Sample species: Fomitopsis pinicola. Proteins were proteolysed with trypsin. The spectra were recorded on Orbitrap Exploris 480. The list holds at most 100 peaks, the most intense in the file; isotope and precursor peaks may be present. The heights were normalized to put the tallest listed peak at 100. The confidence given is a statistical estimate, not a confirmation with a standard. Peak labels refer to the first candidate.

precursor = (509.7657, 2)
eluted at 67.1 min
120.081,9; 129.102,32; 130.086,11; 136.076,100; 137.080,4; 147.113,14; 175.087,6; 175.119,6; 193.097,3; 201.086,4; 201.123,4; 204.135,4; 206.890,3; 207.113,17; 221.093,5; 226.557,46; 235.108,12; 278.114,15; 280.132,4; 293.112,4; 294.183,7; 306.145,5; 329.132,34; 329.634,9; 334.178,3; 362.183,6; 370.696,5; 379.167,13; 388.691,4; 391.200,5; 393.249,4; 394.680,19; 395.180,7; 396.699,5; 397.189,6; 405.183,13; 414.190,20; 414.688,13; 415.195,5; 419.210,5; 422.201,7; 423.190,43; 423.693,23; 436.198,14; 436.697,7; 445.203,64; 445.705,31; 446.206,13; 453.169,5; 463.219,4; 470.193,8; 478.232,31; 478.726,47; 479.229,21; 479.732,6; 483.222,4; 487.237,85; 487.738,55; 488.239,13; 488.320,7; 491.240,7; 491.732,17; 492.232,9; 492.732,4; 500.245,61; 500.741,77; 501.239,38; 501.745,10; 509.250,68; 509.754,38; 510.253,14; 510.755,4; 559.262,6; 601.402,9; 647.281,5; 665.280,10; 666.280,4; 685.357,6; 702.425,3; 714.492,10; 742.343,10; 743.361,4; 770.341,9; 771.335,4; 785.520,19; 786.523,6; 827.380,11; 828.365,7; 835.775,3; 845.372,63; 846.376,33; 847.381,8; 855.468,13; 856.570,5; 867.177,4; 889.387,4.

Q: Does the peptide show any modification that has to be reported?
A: No.

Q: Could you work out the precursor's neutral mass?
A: 1017.517 Da; that is (m/z − 1.00728) times 2.

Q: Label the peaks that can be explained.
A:
m/z 147.113: y1
m/z 294.183: y2
m/z 393.249: y3
m/z 685.357: y5
m/z 855.468: y7
m/z 221.093: b2
m/z 334.178: b3
m/z 129.102: y1-H2O
m/z 130.086: y1-NH3
m/z 193.097: a2
m/z 120.081: immonium F
m/z 136.076: immonium Y
m/z 137.080: immonium Y isotope

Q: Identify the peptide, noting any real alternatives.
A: YGLYEVFK 99%
Apparently also in the isolation window: YAALLIISR, charge 2, m/z 510.32; its peaks: y1 175.119, b2 235.108, b3 306.145, y4 488.320, y5 601.402, y6 714.492